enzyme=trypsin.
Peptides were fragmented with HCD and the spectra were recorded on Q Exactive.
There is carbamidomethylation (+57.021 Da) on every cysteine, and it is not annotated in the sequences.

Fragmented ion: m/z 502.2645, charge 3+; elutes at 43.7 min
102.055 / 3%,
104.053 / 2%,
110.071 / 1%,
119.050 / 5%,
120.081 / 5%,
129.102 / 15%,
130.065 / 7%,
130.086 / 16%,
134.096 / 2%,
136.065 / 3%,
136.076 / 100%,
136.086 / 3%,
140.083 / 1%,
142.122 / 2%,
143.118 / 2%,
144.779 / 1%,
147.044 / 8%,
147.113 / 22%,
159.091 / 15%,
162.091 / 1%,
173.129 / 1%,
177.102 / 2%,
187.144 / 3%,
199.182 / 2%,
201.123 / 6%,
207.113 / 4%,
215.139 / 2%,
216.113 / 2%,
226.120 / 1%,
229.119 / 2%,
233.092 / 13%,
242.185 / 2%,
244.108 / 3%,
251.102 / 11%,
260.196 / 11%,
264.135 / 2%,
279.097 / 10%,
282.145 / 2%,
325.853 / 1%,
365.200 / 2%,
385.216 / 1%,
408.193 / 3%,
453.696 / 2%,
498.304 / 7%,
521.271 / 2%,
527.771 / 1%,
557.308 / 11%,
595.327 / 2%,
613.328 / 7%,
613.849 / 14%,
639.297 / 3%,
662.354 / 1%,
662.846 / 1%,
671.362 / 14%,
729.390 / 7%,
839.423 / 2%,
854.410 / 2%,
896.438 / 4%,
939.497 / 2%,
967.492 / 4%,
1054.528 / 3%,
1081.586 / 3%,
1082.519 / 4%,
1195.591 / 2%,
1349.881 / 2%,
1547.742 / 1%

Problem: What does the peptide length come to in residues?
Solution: 12 residues.

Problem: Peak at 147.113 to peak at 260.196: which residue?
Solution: The match is leucine or isoleucine (L/I): gap 113.083, residue mass 113.084.

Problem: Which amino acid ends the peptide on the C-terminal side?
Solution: Lysine, i.e. K.

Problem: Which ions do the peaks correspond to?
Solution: y1 +K (147.113), y2 +L (260.196), y6 (729.390), y6++ (365.200), y9++ +LRD (557.308), y10++ +I (613.849), y11++ +D (671.362), b2 +YD (279.097), y1-H2O (129.102), y1-NH3 (130.086), y2-H2O (242.185), y11-H2O++ (662.354), y11-NH3++ (662.846), a2 (251.102), int. DI-CO (201.123), int. GW-CO (216.113), int. DI (229.119), int. GW (244.108), int. LRD (385.216), int. DILR (498.304), imm(E) (102.055), imm(Y) (136.076), imm(W) (159.091)

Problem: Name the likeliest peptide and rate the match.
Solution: YDILRDPEGWLK
Confidence: 99%

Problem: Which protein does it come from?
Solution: Cadherin-15 (LOC106587258, A0A1S3PTJ3), residues 427 to 438.

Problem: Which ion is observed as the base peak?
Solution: m/z: 136.076 | Ion: imm(Y) | Description: the immonium ion of tyrosine